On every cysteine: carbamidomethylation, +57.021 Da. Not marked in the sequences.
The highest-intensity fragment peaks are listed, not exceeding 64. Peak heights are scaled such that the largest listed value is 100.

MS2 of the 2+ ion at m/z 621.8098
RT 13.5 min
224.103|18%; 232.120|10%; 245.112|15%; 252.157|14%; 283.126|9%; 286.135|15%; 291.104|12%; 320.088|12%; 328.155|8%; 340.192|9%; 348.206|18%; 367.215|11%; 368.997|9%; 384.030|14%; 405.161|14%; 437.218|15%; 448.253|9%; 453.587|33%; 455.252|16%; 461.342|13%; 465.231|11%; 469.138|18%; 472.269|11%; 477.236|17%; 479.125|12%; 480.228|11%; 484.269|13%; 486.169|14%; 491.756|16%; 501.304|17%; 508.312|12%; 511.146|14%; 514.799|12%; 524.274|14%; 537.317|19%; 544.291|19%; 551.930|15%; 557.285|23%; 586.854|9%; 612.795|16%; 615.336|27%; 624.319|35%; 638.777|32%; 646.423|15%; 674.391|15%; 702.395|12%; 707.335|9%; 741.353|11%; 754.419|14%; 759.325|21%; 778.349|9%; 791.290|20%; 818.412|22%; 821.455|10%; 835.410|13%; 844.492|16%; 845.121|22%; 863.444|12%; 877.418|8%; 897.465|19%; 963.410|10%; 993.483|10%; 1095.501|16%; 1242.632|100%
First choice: HLEGVLAECSK
Certainty: 90%
Elemental formula: C52H87N15O18S
Intensity explained: 6%
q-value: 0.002
Protein match: Glutathione S-transferase (LOC123088395, A0A3B6I5M9)
Location: 143-153
Measured neutral mass: 1241.605 Da
Residues the ladder does not order: H1-E3, L6-K11
Interpreted peaks: [(612.795, "p-H2O^2"), (437.218, "b_4"), (863.444, "y_8"), (702.395, "b_7-H2O"), (707.335, "y_6")]

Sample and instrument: Species: Triticum aestivum. The study examines protein S-nitrosylation in wheat roots during induced autophagy. Roots were incubated in water (control), antimycin A, potassium nitrite or S-nitrosoglutathione, and gel bands reacting with anti-S-nitrosocysteine antibodies were cut and identified by bottom-up proteomics. The sample: strain: Kazanskaya Yubileinaya; material: root tips; extract: water-soluble proteins, in-gel trypsin digest of excised gel band. Proteolytic enzyme: trypsin. Measurements were performed with timsTOF Pro 2 as the instrument.